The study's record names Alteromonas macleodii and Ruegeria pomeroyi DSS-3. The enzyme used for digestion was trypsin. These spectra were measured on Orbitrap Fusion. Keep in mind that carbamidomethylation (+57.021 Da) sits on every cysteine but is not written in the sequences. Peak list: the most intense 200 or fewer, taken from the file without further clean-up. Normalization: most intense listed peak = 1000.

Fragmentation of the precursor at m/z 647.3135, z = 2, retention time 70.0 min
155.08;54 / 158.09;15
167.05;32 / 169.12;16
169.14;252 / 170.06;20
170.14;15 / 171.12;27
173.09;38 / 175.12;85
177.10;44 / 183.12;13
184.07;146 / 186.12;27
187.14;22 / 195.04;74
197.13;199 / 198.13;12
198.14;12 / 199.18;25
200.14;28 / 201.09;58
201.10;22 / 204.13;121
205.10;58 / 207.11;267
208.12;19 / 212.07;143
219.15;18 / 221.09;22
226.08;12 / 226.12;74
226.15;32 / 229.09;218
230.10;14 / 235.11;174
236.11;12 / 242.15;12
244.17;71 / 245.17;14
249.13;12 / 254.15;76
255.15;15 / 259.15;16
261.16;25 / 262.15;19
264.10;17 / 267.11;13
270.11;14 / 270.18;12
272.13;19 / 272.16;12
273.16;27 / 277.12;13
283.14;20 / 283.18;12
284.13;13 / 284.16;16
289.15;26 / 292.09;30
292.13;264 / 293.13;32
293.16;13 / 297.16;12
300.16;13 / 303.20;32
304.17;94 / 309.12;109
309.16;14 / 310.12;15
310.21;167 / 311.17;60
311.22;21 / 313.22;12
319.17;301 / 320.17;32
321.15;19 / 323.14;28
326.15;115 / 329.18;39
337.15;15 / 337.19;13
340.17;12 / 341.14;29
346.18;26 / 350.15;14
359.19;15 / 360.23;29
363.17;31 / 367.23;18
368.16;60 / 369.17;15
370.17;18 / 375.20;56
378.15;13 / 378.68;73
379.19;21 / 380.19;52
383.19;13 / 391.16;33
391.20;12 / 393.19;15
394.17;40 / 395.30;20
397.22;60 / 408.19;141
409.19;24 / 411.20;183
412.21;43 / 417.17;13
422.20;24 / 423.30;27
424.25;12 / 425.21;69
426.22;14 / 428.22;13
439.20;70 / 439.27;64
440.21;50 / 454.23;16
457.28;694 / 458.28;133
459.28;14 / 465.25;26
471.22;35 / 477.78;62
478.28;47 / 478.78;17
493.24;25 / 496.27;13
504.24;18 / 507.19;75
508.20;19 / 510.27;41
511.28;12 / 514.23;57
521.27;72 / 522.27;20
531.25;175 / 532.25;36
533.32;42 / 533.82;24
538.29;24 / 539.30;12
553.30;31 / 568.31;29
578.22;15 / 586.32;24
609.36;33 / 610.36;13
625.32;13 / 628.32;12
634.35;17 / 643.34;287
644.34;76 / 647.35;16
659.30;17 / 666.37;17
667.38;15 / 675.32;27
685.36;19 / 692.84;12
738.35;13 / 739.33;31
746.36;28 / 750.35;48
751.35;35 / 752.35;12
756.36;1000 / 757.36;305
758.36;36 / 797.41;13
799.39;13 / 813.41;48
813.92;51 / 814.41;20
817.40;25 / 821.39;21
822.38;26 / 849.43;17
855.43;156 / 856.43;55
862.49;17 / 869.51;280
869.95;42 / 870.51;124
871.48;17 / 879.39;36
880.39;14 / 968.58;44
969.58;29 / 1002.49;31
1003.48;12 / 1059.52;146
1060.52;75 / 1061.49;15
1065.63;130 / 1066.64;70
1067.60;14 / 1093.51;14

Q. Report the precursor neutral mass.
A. Evaluating 2 × (m/z − 1.00728) gives 1292.612 Da.

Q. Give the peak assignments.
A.
y1	175.12
y2	262.15
y3	319.17
y5	531.25
y6	659.30
y7	756.36
y7 2+	378.68
y8	855.43
y8 2+	428.22
y9	1002.49
y10	1059.52
b2	235.11
b3	292.13
b4	439.20
y1-NH3	158.09
y4-NH3	417.17
y5-NH3	514.23
y6-H2O 2+	321.15
y7-H2O	738.35
y7-NH3	739.33
y7-NH3 2+	370.17
y9-NH3 2+	493.24
a2	207.11
a4	411.20
internal PDG	270.11
internal GFV	304.17
internal QPD	341.14
internal YGF	368.16
a2 isotope	208.12
b2 isotope	236.11
b3 isotope	293.13
y3 isotope	320.17
internal YGF isotope	369.17
y7 2+ isotope	379.19
a4 isotope	412.21
y5 isotope	532.25
y7 isotope	757.36
y7 2nd isotope	758.36
y8 isotope	856.43
y10 isotope	1060.52

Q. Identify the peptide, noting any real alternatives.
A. AYGFVPQPDGSR, high, 99%
Likely co-fragmented peptide: NNPVLIGEPGVGK (2+), giving y2 204.13, b2 229.09, y3 303.20, b3 326.15, y4 360.23, b4 425.21, y5 457.28, b5 538.29, y6 586.32, y7 643.34, y9 869.51, y10 968.58, y11 1065.63